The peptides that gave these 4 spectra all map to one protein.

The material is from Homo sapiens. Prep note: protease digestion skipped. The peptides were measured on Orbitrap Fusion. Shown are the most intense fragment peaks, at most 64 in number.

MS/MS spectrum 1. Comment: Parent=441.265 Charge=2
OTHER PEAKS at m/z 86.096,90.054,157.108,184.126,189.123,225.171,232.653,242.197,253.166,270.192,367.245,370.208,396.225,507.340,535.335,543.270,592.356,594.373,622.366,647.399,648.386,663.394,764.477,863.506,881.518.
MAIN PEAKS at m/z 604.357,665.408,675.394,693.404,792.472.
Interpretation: RLPPASAVA
How sure: 99%
Assigned peaks: immonium L/I at 86.096, y1 at 90.054, y2 at 189.123, b4^2 at 232.653, a2 at 242.197, b2-17 at 253.166, b2 at 270.192, b3 at 367.245, a5 at 507.340, b5 at 535.335, a6 at 594.373, b6-18 at 604.357, b6 at 622.366, a7 at 665.408, b7-18 at 675.394, b7 at 693.404, a8 at 764.477, b8 at 792.472, parent at 881.518

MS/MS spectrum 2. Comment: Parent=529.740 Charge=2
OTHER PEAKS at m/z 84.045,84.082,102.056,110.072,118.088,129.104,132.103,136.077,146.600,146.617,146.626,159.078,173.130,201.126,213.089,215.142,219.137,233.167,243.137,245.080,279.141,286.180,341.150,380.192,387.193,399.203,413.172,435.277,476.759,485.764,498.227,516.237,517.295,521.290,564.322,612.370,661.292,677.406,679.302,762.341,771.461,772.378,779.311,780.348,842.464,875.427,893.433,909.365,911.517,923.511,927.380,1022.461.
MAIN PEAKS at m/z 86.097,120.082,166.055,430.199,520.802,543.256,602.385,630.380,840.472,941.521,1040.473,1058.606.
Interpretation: ASLDEYTLM[Oxidation]
How sure: 99%
Assigned peaks: immonium E-18 at 84.045, immonium L/I at 86.097, immonium E at 102.056, immonium Y at 136.077, b2 at 159.078, y1 at 166.055, y2-64 at 215.142, y2 at 279.141, y3 at 380.192, b4 at 387.193, b5-18 at 498.227, b5 at 516.237, y4 at 543.256, b6-18 at 661.292, b6 at 679.302, b7-18 at 762.341, b7 at 780.348, b8-18 at 875.427, b8 at 893.433

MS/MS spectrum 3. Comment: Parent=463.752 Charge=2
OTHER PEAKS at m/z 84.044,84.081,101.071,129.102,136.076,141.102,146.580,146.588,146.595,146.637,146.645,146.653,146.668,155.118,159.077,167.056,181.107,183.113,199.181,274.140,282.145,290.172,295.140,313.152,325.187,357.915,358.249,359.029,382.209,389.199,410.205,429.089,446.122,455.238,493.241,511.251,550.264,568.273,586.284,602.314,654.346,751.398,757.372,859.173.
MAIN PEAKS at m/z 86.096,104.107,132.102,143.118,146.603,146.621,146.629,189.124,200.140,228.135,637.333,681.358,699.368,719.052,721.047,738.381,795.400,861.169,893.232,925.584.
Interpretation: NLPPSQTGL
How sure: 99%
Assigned peaks: immonium Q-17 at 84.044, immonium L/I at 86.096, immonium Q at 101.071, y1 at 132.102, internal-TG at 159.077, y2 at 189.124, a2 at 200.140, b2 at 228.135, internal-PPS at 282.145, y3 at 290.172, internal-PSQ-18 at 295.140, internal-PSQ at 313.152, b3 at 325.187, internal-PPSQ at 410.205, parent-17^2 at 455.238, internal-PPSQT at 511.251, internal-PPSQTG at 568.273, y6 at 602.314, b6 at 637.333, y7-18 at 681.358, y7 at 699.368, b7 at 738.381, b8 at 795.400

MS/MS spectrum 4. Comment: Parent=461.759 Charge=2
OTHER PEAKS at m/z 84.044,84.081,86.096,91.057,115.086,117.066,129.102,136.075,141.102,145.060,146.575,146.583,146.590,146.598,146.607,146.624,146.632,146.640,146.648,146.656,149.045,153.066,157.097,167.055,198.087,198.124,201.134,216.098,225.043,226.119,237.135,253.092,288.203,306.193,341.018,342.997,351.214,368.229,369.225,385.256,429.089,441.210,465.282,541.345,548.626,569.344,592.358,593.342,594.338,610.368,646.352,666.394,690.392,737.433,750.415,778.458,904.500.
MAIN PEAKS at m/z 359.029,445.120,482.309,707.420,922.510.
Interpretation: GSAPQPPRL
How sure: 99%
Assigned peaks: immonium Q-17 at 84.044, immonium L/I at 86.096, a2 at 117.066, b2 at 145.060, b3-18 at 198.087, internal-PQ-28 at 198.124, b3 at 216.098, internal-PQ at 226.119, y2 at 288.203, internal-PPR at 351.214, y3-17 at 368.229, y3 at 385.256, b5 at 441.210, y4-17 at 465.282, y4 at 482.309, y5-17 at 593.342, y5 at 610.368, y6-17 at 690.392, y6 at 707.420, y7 at 778.458, parent at 922.510

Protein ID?
Insulin receptor substrate 2 (IRS2, Q9Y4H2).

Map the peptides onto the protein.
GSAPQPPRL (65-73), NLPPSQTGL (330-338), ASLDEYTLM (593-601), RLPPASAVA (1043-1051).

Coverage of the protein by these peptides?
The covered part amounts to 36 of 1338 residues (3%).